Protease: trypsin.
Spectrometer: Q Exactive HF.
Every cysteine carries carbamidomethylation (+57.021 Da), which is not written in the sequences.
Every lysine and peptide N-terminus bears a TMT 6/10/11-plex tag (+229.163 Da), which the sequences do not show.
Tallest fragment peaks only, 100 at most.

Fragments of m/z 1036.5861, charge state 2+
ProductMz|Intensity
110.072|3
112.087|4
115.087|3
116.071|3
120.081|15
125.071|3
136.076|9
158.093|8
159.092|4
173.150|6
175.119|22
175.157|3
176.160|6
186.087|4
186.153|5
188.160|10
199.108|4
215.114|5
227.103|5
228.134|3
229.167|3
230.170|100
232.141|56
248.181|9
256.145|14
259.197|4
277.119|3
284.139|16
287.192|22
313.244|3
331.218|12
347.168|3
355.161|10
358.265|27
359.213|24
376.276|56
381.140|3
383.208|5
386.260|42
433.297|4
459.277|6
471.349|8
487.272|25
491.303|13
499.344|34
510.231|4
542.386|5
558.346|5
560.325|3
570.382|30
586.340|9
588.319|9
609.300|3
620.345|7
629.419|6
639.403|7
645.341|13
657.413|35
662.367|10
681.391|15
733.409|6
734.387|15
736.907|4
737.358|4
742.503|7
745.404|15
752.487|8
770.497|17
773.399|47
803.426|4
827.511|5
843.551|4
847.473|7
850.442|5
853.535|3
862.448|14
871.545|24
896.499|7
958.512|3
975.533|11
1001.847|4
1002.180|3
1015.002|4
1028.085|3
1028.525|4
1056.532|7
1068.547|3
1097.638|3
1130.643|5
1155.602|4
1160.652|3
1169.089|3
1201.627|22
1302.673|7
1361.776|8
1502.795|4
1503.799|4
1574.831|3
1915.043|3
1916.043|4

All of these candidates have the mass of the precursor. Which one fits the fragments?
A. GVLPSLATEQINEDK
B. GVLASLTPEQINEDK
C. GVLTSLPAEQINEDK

It is B, GVLASLTPEQINEDK.

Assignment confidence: almost certain, 99%
Marked peaks: 376.276 -> y1 | 491.303 -> y2 | 620.345 -> y3 | 734.387 -> y4 | 847.473 -> y5 | 975.533 -> y6 | 1201.627 -> y8 | 1302.673 -> y9 | 1502.795 -> y11 | 287.192 -> b1 | 386.260 -> b2 | 499.344 -> b3 | 570.382 -> b4 | 657.413 -> b5 | 770.497 -> b6 | 871.545 -> b7 | 1097.638 -> b9 | 958.512 -> y6-NH3 | 639.403 -> b5-H2O | 752.487 -> b6-H2O | 853.535 -> b7-H2O | 259.197 -> a1 | 358.265 -> a2 | 471.349 -> a3 | 542.386 -> a4 | 629.419 -> a5 | 742.503 -> a6 | 843.551 -> a7 | 355.161 -> int PEQ | 230.170 -> cleaved tag | 1503.799 -> y11 isotope
Further peaks fit a co-eluting peptide: EQTGQPWVFSDDEPGKIQVYDGR (3+, m/z 1037.19): 175.119 -> y1 | 232.141 -> y2 | 347.168 -> y3 | 487.272 -> b2 | 510.231 -> y4 | 588.319 -> b3 | 609.300 -> y5 | 645.341 -> b4 | 737.358 -> y6 | 773.399 -> b5 | 850.442 -> y7 | 1056.532 -> b7 | 1155.602 -> b8 | 1361.776 -> y10